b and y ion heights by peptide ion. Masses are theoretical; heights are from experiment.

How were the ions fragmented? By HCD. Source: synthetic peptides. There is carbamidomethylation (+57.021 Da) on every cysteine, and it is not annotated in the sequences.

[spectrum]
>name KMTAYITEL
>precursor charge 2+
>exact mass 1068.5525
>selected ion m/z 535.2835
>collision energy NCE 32
mass|I|ion
132.102|85|y1
260.143|9|b2
261.145|15|y2
354.691|2|b6^2+
361.190|16|b3
362.192|18|y3
405.215|4|b7^2+
432.228|21|b4
475.276|2|y4
595.291|100|b5
708.375|68|b6
709.377|17|y6
809.423|33|b7
810.424|10|y7
938.465|32|b8

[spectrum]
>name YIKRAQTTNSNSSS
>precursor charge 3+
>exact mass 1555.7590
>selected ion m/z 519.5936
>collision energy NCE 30
mass|I|ion
106.050|77|y1
193.082|68|y2
277.155|22|b2
280.114|8|y3
380.727|5|b6^2+
431.251|3|b7^2+
481.775|10|b8^2+
538.796|48|b9^2+
582.312|59|b10^2+
639.333|100|b11^2+
682.849|60|b12^2+
726.365|14|b13^2+
760.446|13|b6
861.494|3|b7
962.542|3|b8

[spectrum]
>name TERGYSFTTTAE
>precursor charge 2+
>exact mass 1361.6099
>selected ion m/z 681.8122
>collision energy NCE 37
mass|I|ion
148.060|100|y1
219.098|78|y2
231.098|2|b2
320.145|9|y3
347.661|4|b6^2+
387.199|15|b3
421.193|10|y4
444.220|4|b4
471.719|20|b8^2+
607.283|18|b5
608.286|3|b11^2+
694.315|60|b6
841.384|80|b7
942.432|37|b8
1043.479|12|b9
1144.527|9|b10
1215.564|2|b11

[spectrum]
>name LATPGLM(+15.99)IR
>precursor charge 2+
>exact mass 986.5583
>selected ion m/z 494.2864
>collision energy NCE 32
mass|I|ion
175.119|11|y1
185.128|43|b2
286.176|11|b3
288.203|4|y2
351.702|100|y6^2+
402.226|18|y7^2+
435.238|5|y3
548.323|7|y4
605.344|28|y5
702.397|61|y6
803.444|12|y7
874.482|8|y8

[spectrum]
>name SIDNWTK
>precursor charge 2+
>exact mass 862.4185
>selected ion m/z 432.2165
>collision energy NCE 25
mass|I|ion
147.113|3|y1
201.123|16|b2
248.160|5|y2
316.150|1|b3
388.701|3|y6^2+
434.240|3|y3
548.283|9|y4
663.310|100|y5
776.394|3|y6

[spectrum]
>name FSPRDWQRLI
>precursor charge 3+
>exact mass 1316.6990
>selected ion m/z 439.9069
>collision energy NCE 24
mass|I|ion
235.108|9|b2
542.307|100|y8^2+
585.823|33|y9^2+

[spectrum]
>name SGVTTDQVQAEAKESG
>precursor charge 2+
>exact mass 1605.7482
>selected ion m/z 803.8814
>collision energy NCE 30
mass|I|ion
145.061|13|b2
163.071|13|y2
244.129|92|b3
292.114|15|y3
345.177|82|b4
420.209|100|y4
446.225|7|b5
491.246|99|y5
561.251|22|b6
620.289|56|y6
682.320|15|y13^2+
689.310|27|b7
691.326|95|y7
722.849|8|b14^2+
760.365|10|y15^2+
788.378|39|b8
819.384|81|y8
916.437|14|b9
918.453|55|y9
987.474|9|b10
1046.511|33|y10
1116.517|10|b11
1161.538|59|y11
1187.554|11|b12
1262.586|62|y12
1363.634|60|y13